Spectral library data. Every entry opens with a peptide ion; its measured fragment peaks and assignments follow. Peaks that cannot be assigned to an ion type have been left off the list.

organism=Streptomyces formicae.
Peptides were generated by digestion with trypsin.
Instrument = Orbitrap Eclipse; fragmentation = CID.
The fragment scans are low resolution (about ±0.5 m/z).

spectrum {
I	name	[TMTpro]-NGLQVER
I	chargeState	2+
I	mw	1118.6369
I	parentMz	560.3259
mass	relative abundance	Annotation
175.08	23.2	y1
287.12	7.8	y2-NH3
304.16	5.4	y2
386.20	12.5	y3-NH3
419.21	14.7	b1
448.24	6.1	a2
476.30	11.8	b2
551.80	84.3	prec-H2O^2
589.38	23.2	b3
701.40	19.3	y6
717.41	44.6	b4
798.44	6.9	b5-H2O
816.47	34.2	b5
917.53	5.4	a6
945.52	100.0	b6
946.55	8.6	b6 iso1
}
Estimated confidence: almost certain, 99%

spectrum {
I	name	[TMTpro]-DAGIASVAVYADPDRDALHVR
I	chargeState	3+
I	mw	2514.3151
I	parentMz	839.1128
mass	relative abundance	Annotation
420.29	8.7	b1
433.76	25.4	y7^2
539.82	100.0	y9^2
595.44	35.1	y5
596.41	15.9	y5 iso1
661.32	7.1	b4
692.38	13.6	y6-H2O
705.46	7.7	y12-H2O^2
819.52	18.4	b6
918.54	7.2	b7
961.48	35.3	b16^2
1013.51	7.3	y19^2
1049.02	38.3	y20^2
1053.49	14.2	b18^2
1061.51	8.6	y9-NH3
1078.54	14.0	y9
1088.69	9.2	b9
1122.07	12.9	b19^2
1171.60	17.4	b20^2
1437.77	42.4	b12
}
Estimated confidence: almost certain, 99%

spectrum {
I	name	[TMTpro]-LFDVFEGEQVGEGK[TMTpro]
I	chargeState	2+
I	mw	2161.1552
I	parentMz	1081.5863
mass	relative abundance	Annotation
418.27	26.9	b1
451.33	15.8	y1
508.27	40.8	y2
509.22	10.6	y2 iso1
565.25	15.6	b2
680.37	100.0	b3
694.39	84.4	y4
695.42	42.6	y4 iso1
779.43	36.5	b4
793.45	38.6	y5
794.55	22.7	y5 iso1
904.50	18.5	y6-NH3
905.56	12.9	y6-NH3 iso1
921.49	27.8	y6
926.42	25.0	b5
927.34	14.4	b5 iso1
1050.42	12.1	y7
1051.30	9.8	y7 iso1
1055.51	53.1	b6
1107.58	59.1	y8
1236.60	30.3	y9
1237.57	28.4	y9 iso1
1241.61	27.2	b8
1369.67	27.0	b9
1383.76	40.1	y10
1468.73	44.1	b10
1482.76	46.2	y11
1597.75	11.6	y12
1654.69	13.5	b12
1744.81	12.2	y13
}
Estimated confidence: almost certain, 99%

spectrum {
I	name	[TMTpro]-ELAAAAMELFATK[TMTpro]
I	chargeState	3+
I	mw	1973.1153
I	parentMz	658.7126
mass	relative abundance	Annotation
416.27	9.3	b6^2
451.30	100.0	y1
452.30	23.6	y1 iso1
481.76	9.7	b7^2
546.29	43.2	b8^2
552.42	61.6	y2
553.38	19.5	y2 iso1
602.68	60.6	b9^2
605.42	22.8	y3-H2O
606.30	10.0	y3-H2O iso1
618.30	5.4	b3
623.45	36.2	y3
676.33	22.9	b10^2
712.35	72.2	b11^2
752.50	20.8	y4-H2O
753.47	9.0	y4-H2O iso1
762.86	96.1	b12^2
770.45	12.0	y4
771.49	6.3	y4 iso1
831.53	7.4	b6
865.58	4.3	y5-H2O
866.59	9.2	y5-NH3
}
Estimated confidence: almost certain, 99%

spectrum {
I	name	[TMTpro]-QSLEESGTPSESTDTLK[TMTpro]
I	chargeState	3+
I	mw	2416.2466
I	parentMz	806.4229
mass	relative abundance	Annotation
451.34	100.0	y1
452.27	28.3	y1 iso1
564.39	36.5	y2
568.75	6.2	b8^2
617.44	6.7	b9^2
632.36	21.4	y9-H2O^2
641.73	30.5	y9^2
665.47	8.9	y3
720.67	9.7	y11^2
762.44	20.2	b4
763.62	8.1	b4 iso1
780.37	7.8	y4
918.33	21.2	b15-H2O^2
927.91	37.4	b15^2
968.55	10.8	y6
1035.45	8.3	b7
1136.53	46.5	b8
1264.57	13.3	y9-NH3
}
Estimated confidence: almost certain, 99%